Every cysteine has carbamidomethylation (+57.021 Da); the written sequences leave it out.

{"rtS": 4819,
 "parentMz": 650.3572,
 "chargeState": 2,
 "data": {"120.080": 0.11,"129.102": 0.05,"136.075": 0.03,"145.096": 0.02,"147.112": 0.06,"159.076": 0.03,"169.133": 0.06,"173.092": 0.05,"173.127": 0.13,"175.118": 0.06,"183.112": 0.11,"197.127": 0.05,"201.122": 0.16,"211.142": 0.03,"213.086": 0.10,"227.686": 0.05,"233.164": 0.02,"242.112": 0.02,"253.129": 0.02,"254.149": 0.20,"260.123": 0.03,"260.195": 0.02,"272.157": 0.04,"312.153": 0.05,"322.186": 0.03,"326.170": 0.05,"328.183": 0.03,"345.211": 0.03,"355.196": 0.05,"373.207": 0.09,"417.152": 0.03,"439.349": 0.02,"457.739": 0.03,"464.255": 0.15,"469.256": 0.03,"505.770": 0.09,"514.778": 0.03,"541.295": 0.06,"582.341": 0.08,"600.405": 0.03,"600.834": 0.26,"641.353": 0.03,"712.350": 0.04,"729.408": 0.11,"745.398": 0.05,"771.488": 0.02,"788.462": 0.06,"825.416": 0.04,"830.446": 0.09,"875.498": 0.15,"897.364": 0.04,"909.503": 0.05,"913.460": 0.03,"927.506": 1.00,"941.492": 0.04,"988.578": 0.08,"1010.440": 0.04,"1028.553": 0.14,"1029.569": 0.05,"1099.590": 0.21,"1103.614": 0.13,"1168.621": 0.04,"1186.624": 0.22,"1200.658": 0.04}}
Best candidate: ISATPTFLFFR (confidence 0.99)
Elemental formula: C64H94N14O15 | Monoisotopic mass: 1298.7023 Da | Precursor error: -1.9 ppm | Explained intensity: 65% | Cleavages seen: 10 of 10 | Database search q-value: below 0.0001 | Species: Homo sapiens | Measured neutral mass: 1298.700 Da
Annotation: 120.080 is imm(F) | 145.096 is int. AT-CO | 159.076 is int. SA | 173.092 is int. AT | 173.127 is a2 | 175.118 is y1 | 183.112 is b2-H2O | 201.122 is b2 | 242.112 is int. SAT-H2O | 254.149 is b3-H2O | 260.123 is int. SAT | 272.157 is b3 | 322.186 is y2 | 345.211 is a4 | 355.196 is b4-H2O | 373.207 is b4 | 464.255 is y7 2+ | 469.256 is y3 | 505.770 is y8-H2O 2+ | 514.778 is y8 2+ | 541.295 is y9-H2O 2+ | 582.341 is y4 | 641.353 is prec-H2O 2+ | 729.408 is y5 | 830.446 is y6 | 909.503 is y7-H2O | 927.506 is y7 | 1028.553 is y8 | 1099.590 is y9 | 1168.621 is y10-H2O | 1186.624 is y10

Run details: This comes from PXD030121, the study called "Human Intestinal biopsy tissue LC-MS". Species of origin: Homo sapiens. Conditions of this sample: material: colon biopsy tissue; clinical group: severe ulcerative colitis; treatment: none (no infliximab history). Cleaved with trypsin. The spectra come from Orbitrap Exploris 480, and fragmentation was by HCD.